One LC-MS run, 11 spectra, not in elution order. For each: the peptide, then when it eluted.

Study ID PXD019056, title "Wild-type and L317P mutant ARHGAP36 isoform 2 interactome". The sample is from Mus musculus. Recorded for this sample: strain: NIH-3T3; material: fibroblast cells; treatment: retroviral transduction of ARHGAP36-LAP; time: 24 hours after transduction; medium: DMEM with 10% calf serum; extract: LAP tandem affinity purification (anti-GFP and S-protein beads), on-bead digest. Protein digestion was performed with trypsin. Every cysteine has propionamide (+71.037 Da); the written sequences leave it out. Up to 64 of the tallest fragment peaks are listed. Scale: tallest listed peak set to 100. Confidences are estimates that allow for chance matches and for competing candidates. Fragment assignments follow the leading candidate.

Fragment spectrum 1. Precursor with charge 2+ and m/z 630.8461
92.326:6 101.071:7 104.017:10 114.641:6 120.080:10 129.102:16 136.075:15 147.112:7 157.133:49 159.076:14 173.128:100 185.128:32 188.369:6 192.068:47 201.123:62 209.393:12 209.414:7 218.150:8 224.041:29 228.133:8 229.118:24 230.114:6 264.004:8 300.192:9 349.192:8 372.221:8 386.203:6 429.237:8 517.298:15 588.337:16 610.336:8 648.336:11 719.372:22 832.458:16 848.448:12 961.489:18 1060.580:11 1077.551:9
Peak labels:
- y1 +K, 147.112
- y4 +IQE, 517.298
- y5 +A, 588.337
- y6 +M, 719.372
- y7 +L, 832.458
- y8 +E, 961.489
- y9 +V, 1060.580
- b2 +SI, 201.123
- b3 +V, 300.192
- b4 +E, 429.237
- y1-H2O, 129.102
- y3-H2O, 386.203
- a2, 173.128
- internal-AI-CO, 157.133
- internal-AI, 185.128
- internal-VE, 229.118
- imm. Q, 101.071
Candidate peptides:
- SIVELMAIQEK	0.99
RT: 54.7 min

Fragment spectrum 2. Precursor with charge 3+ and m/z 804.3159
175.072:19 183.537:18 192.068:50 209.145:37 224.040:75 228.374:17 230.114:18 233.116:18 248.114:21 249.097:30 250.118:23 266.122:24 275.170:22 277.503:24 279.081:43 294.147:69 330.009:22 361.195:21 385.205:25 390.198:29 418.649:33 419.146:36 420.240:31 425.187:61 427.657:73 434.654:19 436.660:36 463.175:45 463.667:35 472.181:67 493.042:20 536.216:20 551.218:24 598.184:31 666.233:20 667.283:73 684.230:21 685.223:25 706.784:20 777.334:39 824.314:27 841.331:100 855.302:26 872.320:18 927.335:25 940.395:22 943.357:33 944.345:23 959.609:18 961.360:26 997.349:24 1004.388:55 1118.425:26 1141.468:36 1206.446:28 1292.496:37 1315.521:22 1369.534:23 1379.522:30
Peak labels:
- y2 +M(ox)K, 294.147
- y3 +M, 425.187
- y5 +NQ, 667.283
- y6 +C, 841.331
- y7 +Y, 1004.388
- y8 +N, 1118.425
- y10 +SS, 1292.496
- y11 +S, 1379.522
- b2 +QH, 266.122
- b9, 961.360
- b12 +ASS, 1206.446
- y4-NH3, 536.216
- y6-CH4SO, 777.334
- y6-NH3, 824.314
- y7-CH4SO, 940.395
- y9-CH4SO, 1141.468
- y11-CH4SO, 1315.521
- b2-H2O, 248.114
- b2-NH3, 249.097
- b5-NH3, 598.184
- b6-H2O, 684.230
- b6-NH3, 685.223
- b8-H2O, 872.320
- b8-H2O 2+, 436.660
- b9-H2O, 943.357
- b9-NH3, 944.345
- b9-H2O 2+, 472.181
- b11-H2O 2+, 551.218
- internal-SS, 175.072
- internal-MM(ox), 279.081
Candidate peptides:
- QHM(ox)DSSTSAASSSNYCNQMM(ox)K	0.95
RT: 21.1 min

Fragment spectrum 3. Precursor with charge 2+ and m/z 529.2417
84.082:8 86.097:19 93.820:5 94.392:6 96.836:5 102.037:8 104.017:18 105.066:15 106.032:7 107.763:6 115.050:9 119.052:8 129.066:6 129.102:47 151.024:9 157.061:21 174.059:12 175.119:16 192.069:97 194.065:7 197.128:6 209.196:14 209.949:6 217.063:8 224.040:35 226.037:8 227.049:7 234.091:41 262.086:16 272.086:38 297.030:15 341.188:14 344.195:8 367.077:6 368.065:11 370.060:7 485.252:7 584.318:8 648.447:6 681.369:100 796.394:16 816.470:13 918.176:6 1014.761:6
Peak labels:
- y1 +R, 175.119
- y3 +FY, 485.252
- y4 +V, 584.318
- y5 +P, 681.369
- y5 2+, 341.188
- y6 +D, 796.394
- b2 +SC, 262.086
- a2, 234.091
- internal-PVF, 344.195
Candidate peptides:
- SCDPVFYR	0.99
RT: 34.3 min

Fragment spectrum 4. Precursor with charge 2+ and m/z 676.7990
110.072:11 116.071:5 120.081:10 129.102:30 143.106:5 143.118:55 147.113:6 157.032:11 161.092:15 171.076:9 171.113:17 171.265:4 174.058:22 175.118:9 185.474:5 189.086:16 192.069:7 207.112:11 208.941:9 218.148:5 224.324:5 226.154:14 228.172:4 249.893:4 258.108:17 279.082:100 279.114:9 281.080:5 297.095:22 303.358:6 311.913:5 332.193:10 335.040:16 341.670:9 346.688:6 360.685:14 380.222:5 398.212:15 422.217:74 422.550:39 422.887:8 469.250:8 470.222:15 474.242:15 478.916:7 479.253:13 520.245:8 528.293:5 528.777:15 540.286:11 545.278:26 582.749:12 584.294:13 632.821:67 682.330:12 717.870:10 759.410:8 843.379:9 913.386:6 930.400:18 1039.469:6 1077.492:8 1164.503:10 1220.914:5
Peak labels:
- y1 +K, 147.113
- y2 +A, 218.148
- y3 +N, 332.193
- y4 +H, 469.250
- y5 +A, 540.286
- y7 +CE, 843.379
- y8 +S, 930.400
- y9 +F, 1077.492
- y10 +S, 1164.503
- y10 2+, 582.749
- b2 +TS, 189.086
- y1-H2O, 129.102
- y8-NH3, 913.386
- b2-H2O, 171.076
- b3-H2O, 258.108
- a2, 161.092
- imm. H, 110.072
- imm. F, 120.081
Candidate peptides:
- TSSFSCEAHNAK	0.99
RT: 17.7 min

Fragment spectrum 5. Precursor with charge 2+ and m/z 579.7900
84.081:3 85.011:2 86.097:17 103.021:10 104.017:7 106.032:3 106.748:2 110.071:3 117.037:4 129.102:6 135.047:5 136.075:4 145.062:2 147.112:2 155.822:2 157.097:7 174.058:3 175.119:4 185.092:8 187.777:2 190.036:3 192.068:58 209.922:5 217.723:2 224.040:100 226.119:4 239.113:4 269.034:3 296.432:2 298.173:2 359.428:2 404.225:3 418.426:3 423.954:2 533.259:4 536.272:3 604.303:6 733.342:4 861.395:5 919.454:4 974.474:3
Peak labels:
- y1 +R, 175.119
- y4 +GTA, 404.225
- y5 +E, 533.259
- y6 +A, 604.303
- y7 +E, 733.342
- y8 +Q, 861.395
- y9 +L, 974.474
- y10 2+ +P, 536.272
- b2 +SP, 185.092
- b3 +L, 298.173
- a2, 157.097
- imm. L/I, 86.097
Candidate peptides:
- SPLQEAEGTAR	0.99
RT: 27.2 min

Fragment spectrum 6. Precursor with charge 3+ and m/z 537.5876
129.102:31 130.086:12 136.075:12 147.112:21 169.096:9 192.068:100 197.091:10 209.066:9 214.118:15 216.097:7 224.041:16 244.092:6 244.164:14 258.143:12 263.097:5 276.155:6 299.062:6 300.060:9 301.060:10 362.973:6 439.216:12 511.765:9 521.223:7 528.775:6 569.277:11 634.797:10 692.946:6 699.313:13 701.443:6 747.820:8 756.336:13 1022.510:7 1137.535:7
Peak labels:
- y1 +K, 147.112
- y2 +E, 276.155
- y3 +Y, 439.216
- y8, 1022.510
- y8 2+, 511.765
- y9 +D, 1137.535
- y9 2+, 569.277
- y10 2+ +M, 634.797
- y11 2+ +E, 699.313
- y12 2+ +N, 756.336
- b2 +VN, 214.118
- y1-H2O, 129.102
- y1-NH3, 130.086
- y2-H2O, 258.143
- y12-NH3 2+, 747.820
- b2-NH3, 197.091
- internal-NE-CO, 216.097
- internal-NE, 244.092
- imm. Y, 136.075
Candidate peptides:
- VNEMDGERLQYEK	0.99
RT: 27.8 min

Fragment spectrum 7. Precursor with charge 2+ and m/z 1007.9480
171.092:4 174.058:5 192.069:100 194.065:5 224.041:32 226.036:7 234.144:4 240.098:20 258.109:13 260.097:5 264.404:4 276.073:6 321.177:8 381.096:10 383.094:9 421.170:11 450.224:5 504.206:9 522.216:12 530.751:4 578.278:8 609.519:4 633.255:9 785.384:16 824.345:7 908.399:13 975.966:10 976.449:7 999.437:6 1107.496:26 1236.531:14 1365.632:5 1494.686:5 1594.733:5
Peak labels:
- y2 +SK, 234.144
- y3 +S, 321.177
- y4 +E, 450.224
- y5 +Q, 578.278
- y7 +MD, 824.345
- y10 +PSV, 1107.496
- y11 +E, 1236.531
- y14 +TEK, 1594.733
- b2 +(ac)-SQ, 258.109
- b3 +Y, 421.170
- b4 +T, 522.216
- b7 +EKE, 908.399
- b2-H2O, 240.098
- b4-H2O, 504.206
- b5-H2O, 633.255
- parent-NH3 2+, 999.437
Candidate peptides:
- (ac)-SQYTEKEPSVMDQESSK	0.99
RT: 33.5 min

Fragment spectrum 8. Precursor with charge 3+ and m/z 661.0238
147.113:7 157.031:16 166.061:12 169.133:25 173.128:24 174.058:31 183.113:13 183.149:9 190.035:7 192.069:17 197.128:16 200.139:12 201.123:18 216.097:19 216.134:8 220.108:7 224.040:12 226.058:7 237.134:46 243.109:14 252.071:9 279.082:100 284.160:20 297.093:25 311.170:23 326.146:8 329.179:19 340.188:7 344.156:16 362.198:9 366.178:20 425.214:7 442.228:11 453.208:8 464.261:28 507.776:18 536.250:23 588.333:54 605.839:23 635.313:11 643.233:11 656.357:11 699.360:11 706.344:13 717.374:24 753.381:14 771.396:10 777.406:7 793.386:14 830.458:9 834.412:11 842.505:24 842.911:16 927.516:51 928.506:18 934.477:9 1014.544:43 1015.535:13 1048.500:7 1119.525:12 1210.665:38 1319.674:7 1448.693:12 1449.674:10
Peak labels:
- y1 +K, 147.113
- y5, 588.333
- y6 +E, 717.374
- y7 +I, 830.458
- y8 +P, 927.516
- y8 2+, 464.261
- y9 +S, 1014.544
- y9 2+, 507.776
- y11 +PV, 1210.665
- y11 2+, 605.839
- y12 2+ +T, 656.357
- y15 2+ +NGA, 777.406
- y18 2+ +SQV, 934.477
- b2 +LS, 201.123
- b3 +Q, 329.179
- b8, 771.396
- y6-H2O, 699.360
- b2-H2O, 183.113
- b3-H2O, 311.170
- b8-H2O, 753.381
- a2, 173.128
- internal-NGA, 243.109
- internal-PVS, 284.160
- internal-PIE, 340.188
- internal-NGAT, 344.156
- internal-PESK, 442.228
Candidate peptides:
- LSQVNGATPVSPIEPESKK	0.99
RT: 31.3 min

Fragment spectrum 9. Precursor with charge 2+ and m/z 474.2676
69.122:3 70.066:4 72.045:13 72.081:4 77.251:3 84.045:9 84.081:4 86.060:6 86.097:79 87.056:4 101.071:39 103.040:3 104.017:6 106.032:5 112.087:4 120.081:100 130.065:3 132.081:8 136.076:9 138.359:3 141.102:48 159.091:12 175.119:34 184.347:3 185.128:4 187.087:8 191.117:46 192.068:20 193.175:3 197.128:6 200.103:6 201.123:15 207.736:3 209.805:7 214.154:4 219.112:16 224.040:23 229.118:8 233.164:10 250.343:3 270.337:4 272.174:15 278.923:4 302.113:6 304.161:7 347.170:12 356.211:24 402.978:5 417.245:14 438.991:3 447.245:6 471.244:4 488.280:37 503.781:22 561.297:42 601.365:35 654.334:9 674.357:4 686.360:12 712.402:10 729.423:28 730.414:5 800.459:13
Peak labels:
- y1 +R, 175.119
- y2 +E, 304.161
- y3 +L, 417.245
- y4 +A, 488.280
- y5 +L, 601.365
- y6 +Q, 729.423
- y7 +A, 800.459
- b2 +FA, 219.112
- b3 +Q, 347.170
- y6-NH3, 712.402
- y6-H2O 2+, 356.211
- a2, 191.117
- internal-LA, 185.128
- internal-AQ, 200.103
- imm. E-H2O, 84.045
- imm. L/I, 86.097
- imm. Q, 101.071
- imm. R-NH3, 112.087
- imm. F, 120.081
Candidate peptides:
- FAQLALER	0.99
RT: 39.7 min

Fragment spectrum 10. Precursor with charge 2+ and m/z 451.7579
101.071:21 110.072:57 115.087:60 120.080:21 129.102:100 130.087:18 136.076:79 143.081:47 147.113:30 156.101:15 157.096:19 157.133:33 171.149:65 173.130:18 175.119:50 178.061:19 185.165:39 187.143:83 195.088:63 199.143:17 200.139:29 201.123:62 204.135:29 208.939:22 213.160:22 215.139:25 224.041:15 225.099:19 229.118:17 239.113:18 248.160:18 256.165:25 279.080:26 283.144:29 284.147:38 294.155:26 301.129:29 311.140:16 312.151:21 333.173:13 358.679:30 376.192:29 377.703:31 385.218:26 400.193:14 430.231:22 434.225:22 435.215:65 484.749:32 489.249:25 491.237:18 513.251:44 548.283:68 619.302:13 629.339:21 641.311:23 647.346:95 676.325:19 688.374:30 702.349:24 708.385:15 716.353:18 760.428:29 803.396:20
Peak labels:
- y1 +K, 147.113
- y2 +T, 248.160
- y3 +H, 385.218
- y4 +Y, 548.283
- y5 +V, 647.346
- y6 +I, 760.428
- b2 +AA, 143.081
- b3 +I, 256.165
- y1-H2O, 129.102
- y1-NH3, 130.087
- y5-H2O, 629.339
- a2, 115.087
- imm. H, 110.072
- imm. Y, 136.076
Candidate peptides:
- AAIVYHTK	0.99
RT: 17.9 min

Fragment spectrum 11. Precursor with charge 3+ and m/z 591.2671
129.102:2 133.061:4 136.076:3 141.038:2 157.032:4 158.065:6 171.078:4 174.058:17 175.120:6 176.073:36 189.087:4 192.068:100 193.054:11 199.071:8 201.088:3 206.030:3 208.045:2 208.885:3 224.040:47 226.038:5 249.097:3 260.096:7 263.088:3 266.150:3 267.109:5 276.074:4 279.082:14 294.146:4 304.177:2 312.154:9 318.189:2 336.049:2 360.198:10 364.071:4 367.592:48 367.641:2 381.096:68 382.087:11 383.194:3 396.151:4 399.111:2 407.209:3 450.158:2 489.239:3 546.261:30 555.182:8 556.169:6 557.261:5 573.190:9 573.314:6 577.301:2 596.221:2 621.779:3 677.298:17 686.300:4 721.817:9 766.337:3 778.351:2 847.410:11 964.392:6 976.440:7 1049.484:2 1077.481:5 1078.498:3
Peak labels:
- y1 +R, 175.120
- y3 +GQ, 360.198
- y4 +E, 489.239
- y5 +G, 546.261
- y6 +M, 677.298
- y8 +GL, 847.410
- y9 +E, 976.440
- y10 2+ +H, 557.261
- y11 2+ +E, 621.779
- y12 2+ +E, 686.300
- y13 2+ +A, 721.817
- y14 2+ +L, 778.351
- b2-H2O, 199.071
- b3-H2O, 312.154
- b4-H2O, 383.194
- b9-H2O, 964.392
- b10-H2O, 1077.481
- a2, 189.087
- internal-EEH, 396.151
Candidate peptides:
- ESLAEEHEGLMGEGQR	0.99
RT: 30.4 min